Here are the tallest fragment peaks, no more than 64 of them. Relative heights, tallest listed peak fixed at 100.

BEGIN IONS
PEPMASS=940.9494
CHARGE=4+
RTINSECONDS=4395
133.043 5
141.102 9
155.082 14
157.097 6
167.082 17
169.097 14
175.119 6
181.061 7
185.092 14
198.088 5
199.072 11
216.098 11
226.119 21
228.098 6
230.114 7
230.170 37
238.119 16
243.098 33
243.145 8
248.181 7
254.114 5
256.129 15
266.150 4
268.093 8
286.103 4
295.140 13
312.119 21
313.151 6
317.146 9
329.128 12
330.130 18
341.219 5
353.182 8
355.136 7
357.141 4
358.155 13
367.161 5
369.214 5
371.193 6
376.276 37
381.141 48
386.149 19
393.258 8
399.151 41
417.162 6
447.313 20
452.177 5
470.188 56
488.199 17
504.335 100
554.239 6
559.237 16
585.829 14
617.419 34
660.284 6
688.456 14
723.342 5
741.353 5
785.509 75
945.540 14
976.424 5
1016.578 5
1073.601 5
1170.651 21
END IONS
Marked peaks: C(cam) immonium 133.043; PA-CO internal 141.102; PG internal 155.082; SP-CO internal 157.097; SP-H2O internal 167.082; PA internal 169.097; SP internal 185.092; QS-H2O internal 198.088; QS internal 216.098; PGA internal 226.119; TQ internal 230.114; tag ion 230.170; PSA-H2O internal 238.119; b(2) 243.098; PSA internal 256.129; QSP-H2O internal 295.140; b(3)-H2O 312.119; QSP internal 313.151; TQS internal 317.146; AC(cam)P internal 329.128; b(3) 330.130; PSAL internal 369.214; SPSV internal 371.193; y(1) 376.276; PGAC(cam) internal 386.149; y(6)^2 393.258; b(4)-H2O 399.151; b(4) 417.162; y(2) 447.313; b(5)-H2O 470.188; b(5) 488.199; y(3) 504.335; PGAC(cam)PA internal 554.239; b(6) 559.237; y(10)^2 585.829; y(4) 617.419; b(7) 660.284; y(5) 688.456; y(6) 785.509; y(7) 945.540; y(8) 1016.578; y(9) 1073.601; y(10) 1170.651
First choice: (ac)-AESSAATQSPSVSSSSSGAEPSALGGGGGSPGAC(cam)PALGAK(tmt), strong
PTMs: acetylation on the N-terminus, carbamidomethylation on C34 and a TMT 6/10/11-plex tag on K40
Elemental formula: C150[13C]4H251N44[15N]O62S
Calculated mass: 3759.7696 Da
Mass error: -0.3 ppm
Share of listed intensity explained: 82%
Protein match: Reticulon-3 (Rtn3, Q9ES97)
Position in protein: 2-41
Neutral mass: 3759.768 Da
Order not fixed by the main ion series: A1-E2, Q8-S30

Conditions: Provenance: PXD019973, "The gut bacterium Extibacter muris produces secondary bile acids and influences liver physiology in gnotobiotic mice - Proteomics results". The sample was obtained from Mus musculus. Sample details: material: liver. Protease: trypsin. Measured on Q Exactive HF.